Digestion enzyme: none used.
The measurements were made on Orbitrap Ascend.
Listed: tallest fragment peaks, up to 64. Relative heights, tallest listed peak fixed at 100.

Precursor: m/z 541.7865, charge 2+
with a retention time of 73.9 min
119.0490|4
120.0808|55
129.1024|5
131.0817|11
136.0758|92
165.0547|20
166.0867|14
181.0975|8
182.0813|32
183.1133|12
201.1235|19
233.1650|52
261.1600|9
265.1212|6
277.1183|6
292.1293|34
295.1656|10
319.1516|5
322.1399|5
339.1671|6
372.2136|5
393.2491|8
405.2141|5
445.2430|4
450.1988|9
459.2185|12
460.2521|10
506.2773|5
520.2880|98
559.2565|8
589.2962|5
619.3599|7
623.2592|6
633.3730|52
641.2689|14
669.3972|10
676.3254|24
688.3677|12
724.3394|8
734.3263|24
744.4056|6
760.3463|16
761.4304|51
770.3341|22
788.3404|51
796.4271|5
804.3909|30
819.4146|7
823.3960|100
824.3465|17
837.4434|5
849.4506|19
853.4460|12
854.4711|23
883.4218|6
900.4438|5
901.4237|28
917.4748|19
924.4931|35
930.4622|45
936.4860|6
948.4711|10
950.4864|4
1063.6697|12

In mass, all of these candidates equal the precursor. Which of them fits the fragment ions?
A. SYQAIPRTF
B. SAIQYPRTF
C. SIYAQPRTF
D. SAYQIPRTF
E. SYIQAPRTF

Option D: SAYQIPRTF. b and y ions matched to peaks: 5 for A, 4 for B, 4 for C, 7 for D and 3 for E.

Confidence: confident, 99%
Assignments:
* 520.2880 = y4
* 136.0758 = immonium Y
* 120.0808 = immonium F
* 633.3730 = y5
* 761.4304 = y6
* 924.4931 = y7
* 166.0867 = y1
* 131.0817 = a2
* 450.1988 = b4
* 744.4056 = y6-NH3
* 372.2136 = y6-H2O++
* 322.1399 = b3
* 405.2141 = internal-YQI